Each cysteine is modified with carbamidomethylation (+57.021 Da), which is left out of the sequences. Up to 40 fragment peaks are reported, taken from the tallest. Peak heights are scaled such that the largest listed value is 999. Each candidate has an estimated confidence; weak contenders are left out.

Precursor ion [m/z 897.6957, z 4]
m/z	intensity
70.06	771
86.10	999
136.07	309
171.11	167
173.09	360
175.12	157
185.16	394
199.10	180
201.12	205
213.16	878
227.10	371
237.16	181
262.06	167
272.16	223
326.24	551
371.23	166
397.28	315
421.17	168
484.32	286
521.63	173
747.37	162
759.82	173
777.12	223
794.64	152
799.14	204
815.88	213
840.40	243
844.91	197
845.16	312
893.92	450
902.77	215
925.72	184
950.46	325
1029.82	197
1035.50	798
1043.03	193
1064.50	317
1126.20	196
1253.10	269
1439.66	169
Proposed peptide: LVLASPETASDADYAAILGVIGHEYFHNWTGNR - probable
Modified residues: none
Chemical formula: C162H239N43O50
Monoisotopic mass: 3586.7481 Da
Precursor mass error: +1.6 ppm
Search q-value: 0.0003
Source protein: Aminopeptidase N (L484_024255, W9QHB9)
Stretches of unproven order: L1-V2, P6-E7, T8-A9, S10-I17, G19-V20, I21-N32
Fragment assignments: y1 175.12, y13(2+) 815.88, y15(2+) 893.92, y16(2+) 950.46, y24(3+) 902.77, y26(2+) 1439.66, y28(3+) 1035.50, y29(3+) 1064.50, b2 213.16, b3 326.24, b4 397.28, b5 484.32, int(LG) 171.11, int(TA) 173.09, int(PE) 227.10, int(VLAS) 371.23, int(ADYA) 421.17, Imm-P 70.06, Imm-L/I 86.10, Imm-Y 136.07

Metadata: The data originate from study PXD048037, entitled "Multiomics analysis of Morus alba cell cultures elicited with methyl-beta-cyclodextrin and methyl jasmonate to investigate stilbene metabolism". Sample organism: Morus alba. Sample details: material: suspension culture cells; extract: total protein, phenol extraction, tryptic digest; treatment: control (unelicited); time: 72 h. enzyme=trypsin. Spectra were recorded on 6550 iFunnel Q-TOF LC/MS using CID fragmentation.